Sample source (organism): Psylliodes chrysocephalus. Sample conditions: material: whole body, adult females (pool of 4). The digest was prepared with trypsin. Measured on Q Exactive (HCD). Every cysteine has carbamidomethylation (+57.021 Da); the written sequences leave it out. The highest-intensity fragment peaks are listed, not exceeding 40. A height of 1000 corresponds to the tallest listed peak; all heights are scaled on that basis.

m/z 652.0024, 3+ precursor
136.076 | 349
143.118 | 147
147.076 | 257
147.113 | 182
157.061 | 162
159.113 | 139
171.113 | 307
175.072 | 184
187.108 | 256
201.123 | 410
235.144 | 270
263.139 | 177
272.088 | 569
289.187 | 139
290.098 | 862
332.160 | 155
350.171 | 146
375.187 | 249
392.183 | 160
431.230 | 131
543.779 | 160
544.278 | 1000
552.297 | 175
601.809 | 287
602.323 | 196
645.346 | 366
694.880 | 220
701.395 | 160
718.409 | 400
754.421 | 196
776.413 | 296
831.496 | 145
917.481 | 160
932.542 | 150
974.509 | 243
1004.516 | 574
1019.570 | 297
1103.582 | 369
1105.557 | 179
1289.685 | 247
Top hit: SSDIYVSVVSYTHQVAAK
How sure: 99%
Other contenders: -
Calculated mass: 1952.9844 Da
Precursor mass error: +0.5 ppm
Intensity explained: 69%
Cleavages seen: 11 of 17
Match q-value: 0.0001
Protein: Rab GDP dissociation inhibitor (PSYICH_LOCUS1420, A0A9P0G5Q4)
Observed mass: 1952.985 Da
Residues the ladder does not order: S7-V8, T12-V15
Peak assignments: b3 = 290.098; y9 = 1004.516; b3-H2O = 272.088; y2-NH3 = 201.123; y10 = 1103.582; y12 2+ = 645.346; imm. Y = 136.076; int VA = 171.113; y14 2+ = 776.413; int YV-CO = 235.144; a2 = 147.076; int VS = 187.108; y12 = 1289.685; y13 2+ = 694.880; y7 = 754.421; b2 = 175.072; y1 = 147.113; int YV = 263.139; y10 2+ = 552.297; b2-H2O = 157.061; y10-NH3 2+ = 543.779; y8 = 917.481; int DIY = 392.183; int YVS-H2O = 332.160; int VA-CO = 143.118; int YVS = 350.171; y3 = 289.187; int VS-CO = 159.113